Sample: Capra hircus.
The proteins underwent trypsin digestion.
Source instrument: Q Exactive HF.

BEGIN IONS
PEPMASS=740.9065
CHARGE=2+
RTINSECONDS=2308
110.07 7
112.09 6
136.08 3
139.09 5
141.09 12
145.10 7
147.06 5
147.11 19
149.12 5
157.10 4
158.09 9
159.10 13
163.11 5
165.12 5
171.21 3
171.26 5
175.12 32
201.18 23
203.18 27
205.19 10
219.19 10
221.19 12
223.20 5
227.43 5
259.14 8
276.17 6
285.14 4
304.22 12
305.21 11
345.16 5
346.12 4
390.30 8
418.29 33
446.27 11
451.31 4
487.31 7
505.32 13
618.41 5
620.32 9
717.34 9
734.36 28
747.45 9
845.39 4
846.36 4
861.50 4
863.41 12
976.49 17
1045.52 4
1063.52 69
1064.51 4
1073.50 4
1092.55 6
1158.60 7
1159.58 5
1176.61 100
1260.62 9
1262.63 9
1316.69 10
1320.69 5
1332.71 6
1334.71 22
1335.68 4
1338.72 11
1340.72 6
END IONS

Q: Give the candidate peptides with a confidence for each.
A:
* [iTRAQ8plex]-LSLENC[Propionamide]GLTR (confidence 90%)

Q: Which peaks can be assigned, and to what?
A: y1 at 175.12, y2 at 276.17, y4 at 446.27, y5 at 620.32, y6 at 734.36, y7 at 863.41, y8 at 976.49, y9 at 1063.52, b1 at 418.29, b2 at 505.32, b3 at 618.41, b4 at 747.45, b5 at 861.50, b7 at 1092.55, y1-NH3 at 158.09, y2-NH3 at 259.14, y6-NH3 at 717.34, y7-H2O at 845.39, y9-H2O at 1045.52, b2-H2O at 487.31, a1 at 390.30, internal C[Propionamide]GL at 345.16, Imm-R-NH3 at 112.09

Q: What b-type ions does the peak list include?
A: b1, b2, b3, b4, b5 and b7.